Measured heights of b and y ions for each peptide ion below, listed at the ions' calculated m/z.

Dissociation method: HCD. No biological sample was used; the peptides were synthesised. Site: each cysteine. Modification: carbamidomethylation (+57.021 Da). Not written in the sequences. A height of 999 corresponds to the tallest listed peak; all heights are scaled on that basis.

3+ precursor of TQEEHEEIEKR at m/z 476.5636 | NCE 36
175.119 999 y1
230.114 316 b2
303.214 822 y2
432.257 298 y3
470.746 761 y7(2+)
545.341 353 y4
599.789 176 y9(2+)
674.383 710 y5
803.426 819 y6
940.485 136 y7

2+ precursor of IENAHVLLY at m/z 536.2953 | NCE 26
182.081 761 y1
243.134 200 b2
295.165 331 y2
332.674 71 b6(2+)
357.177 18 b3
389.216 214 b7(2+)
408.249 16 y3
445.758 100 b8(2+)
507.318 7 y4
565.273 75 b5
644.377 27 y5
664.341 292 b6
715.414 24 y6
777.425 999 b7
829.457 257 y7
890.509 806 b8
958.499 162 y8

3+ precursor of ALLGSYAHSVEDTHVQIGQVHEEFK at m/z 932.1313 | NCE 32
147.113 133 y1
185.128 662 b2
294.181 342 y2
298.213 134 b3
355.234 55 b4
423.224 142 y3
442.266 58 b5
552.266 363 y4
657.346 82 y11(2+)
672.825 45 b13(2+)
689.325 699 y5
725.875 107 y12(2+)
741.355 373 b14(2+)
776.399 305 y13(2+)
788.394 275 y6
790.889 164 b15(2+)
813.425 193 b8
854.918 314 b16(2+)
900.457 178 b9
911.460 90 b17(2+)
916.452 82 y7
947.968 65 y16(2+)
973.474 999 y8
991.484 308 y17(2+)
999.526 73 b10
1004.000 75 b19(2+)
1060.014 262 y18(2+)
1086.558 521 y9
1095.532 153 y19(2+)
1128.568 81 b11
1177.064 60 y20(2+)
1214.616 443 y10
1220.580 60 y21(2+)
1243.595 391 b12
1249.091 308 y22(2+)
1305.633 116 y23(2+)
1313.685 435 y11
1344.643 315 b13
1450.744 75 y12
1481.702 61 b14
1551.791 74 y13
1981.961 60 y17

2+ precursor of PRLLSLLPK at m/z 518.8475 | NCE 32
147.113 114 y1
244.166 999 y2
254.161 27 b2
284.184 4 b5(2+)
340.726 15 b6(2+)
357.250 35 y3
367.245 5 b3
397.268 11 b7(2+)
445.795 6 b8(2+)
470.321 6 y8(2+)
470.334 6 y4
480.329 12 b4
557.366 7 y5
567.361 49 b5
670.450 3 y6
680.445 311 b6
783.534 12 y7
793.529 881 b7

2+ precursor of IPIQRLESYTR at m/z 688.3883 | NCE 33
175.119 999 y1
211.144 339 b2
276.167 81 y2
324.228 41 b3
439.230 47 y3
452.287 71 b4
462.749 45 y7(2+)
526.262 600 y4
526.778 85 y8(2+)
583.320 108 y9(2+)
601.332 80 b10(2+)
608.388 117 b5
631.846 597 y10(2+)
655.305 177 y5
768.389 277 y6
850.515 361 b7
924.490 37 y7
937.547 60 b8
1052.548 40 y8
1100.610 83 b9
1201.658 213 b10

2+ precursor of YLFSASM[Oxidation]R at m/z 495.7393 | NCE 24
175.119 10 y1
277.155 396 b2
322.154 4 y2
357.666 101 y6(2+)
409.186 55 y3
414.208 20 y7(2+)
424.223 40 b3
480.223 105 y4
511.255 8 b4
567.255 327 y5
714.324 999 y6
827.408 77 y7

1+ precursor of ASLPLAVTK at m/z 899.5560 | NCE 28
147.113 29 y1
248.160 83 y2
347.229 164 y3
369.213 79 b4
418.266 245 y4
482.297 168 b5
553.334 236 b6
628.403 999 y6
652.403 188 b7
741.487 113 y7
753.451 77 b8

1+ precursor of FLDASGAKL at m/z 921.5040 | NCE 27
260.197 416 y2
331.234 122 y3
376.187 335 b3
388.255 504 y4
447.224 211 b4
475.287 539 y5
534.256 215 b5
546.325 894 y6
591.277 398 b6
661.352 590 y7
662.314 999 b7
790.409 457 b8

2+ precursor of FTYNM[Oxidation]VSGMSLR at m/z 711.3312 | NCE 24
175.119 95 y1
249.123 299 b2
288.203 63 y2
375.235 247 y3
412.187 33 b3
448.720 51 y8(2+)
505.742 153 y9(2+)
506.276 70 y4
526.230 99 b4
563.297 359 y5
587.273 864 y10(2+)
637.797 244 y11(2+)
650.329 999 y6
673.265 136 b5
749.397 520 y7
772.333 101 b6
859.365 37 b7
896.433 344 y8
916.387 9 b8
1010.476 588 y9
1047.427 35 b9
1173.539 298 y10
1274.587 32 y11

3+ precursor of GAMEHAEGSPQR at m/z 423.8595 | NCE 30
129.066 290 b2
175.119 162 y1
200.619 239 y3(2+)
244.135 24 y4(2+)
303.178 95 y2
400.230 590 y3
441.215 999 y8(2+)
487.262 85 y4
505.736 179 y9(2+)
526.208 21 b5
544.284 547 y5
571.256 608 y10(2+)
597.245 24 b6
606.775 35 y11(2+)
673.326 532 y6
744.363 803 y7
783.309 38 b8
881.422 137 y8
1010.465 33 y9

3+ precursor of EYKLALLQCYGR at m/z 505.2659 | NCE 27
175.119 30 y1
198.106 10 y3(2+)
232.140 160 y2
278.121 81 y4(2+)
293.113 9 b2
303.168 2 b5(2+)
342.150 90 y5(2+)
359.710 10 b6(2+)
395.204 333 y3
398.692 59 y6(2+)
416.252 8 b7(2+)
421.208 10 b3
455.234 7 y7(2+)
480.282 6 b8(2+)
490.753 2 y8(2+)
534.292 23 b4
555.234 999 y4
605.329 75 b5
611.342 61 y10(2+)
683.293 686 y5
692.874 13 y11(2+)
718.413 217 b6
796.377 92 y6
831.497 59 b7
909.461 8 y7
959.556 11 b8
980.498 5 y8
1093.582 4 y9

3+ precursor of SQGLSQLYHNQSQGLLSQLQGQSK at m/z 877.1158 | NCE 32
147.113 103 y1
216.098 999 b2
234.145 213 y2
273.119 825 b3
362.203 57 y3
386.203 181 b4
419.225 599 y4
473.235 58 b5
494.775 35 y9(2+)
547.283 276 y5
564.775 33 b10(2+)
601.294 61 b6
628.805 41 b11(2+)
660.367 459 y6
714.378 47 b7
764.861 124 b14(2+)
788.426 190 y7
821.403 30 b15(2+)
875.458 879 y8
876.953 240 y16(2+)
877.441 610 b8
877.945 213 b16(2+)
921.461 32 b17(2+)
958.485 115 y17(2+)
985.490 34 b18(2+)
988.542 566 y9
1014.500 54 b9
1015.027 81 y18(2+)
1079.056 26 y19(2+)
1101.626 104 y10
1122.572 273 y20(2+)
1128.543 103 b10
1158.648 349 y11
1179.114 62 y21(2+)
1198.601 55 b22(2+)
1207.625 251 y22(2+)
1256.602 161 b11
1286.706 61 y12
1343.634 72 b12
1373.738 145 y13
1528.714 31 b14
1615.840 66 y15
1754.882 45 b16

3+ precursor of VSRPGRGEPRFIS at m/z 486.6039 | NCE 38
106.050 226 y1
172.108 14 b3(2+)
187.108 87 b2
219.134 50 y2
327.196 180 b6(2+)
343.209 193 b3
355.706 65 b7(2+)
420.228 999 b8(2+)
468.754 82 b9(2+)
481.264 136 y8(2+)
509.775 28 y9(2+)
522.303 19 y4
546.805 40 b10(2+)
558.301 763 y10(2+)
619.356 957 y5
636.352 80 y11(2+)
679.868 51 y12(2+)
805.420 156 y7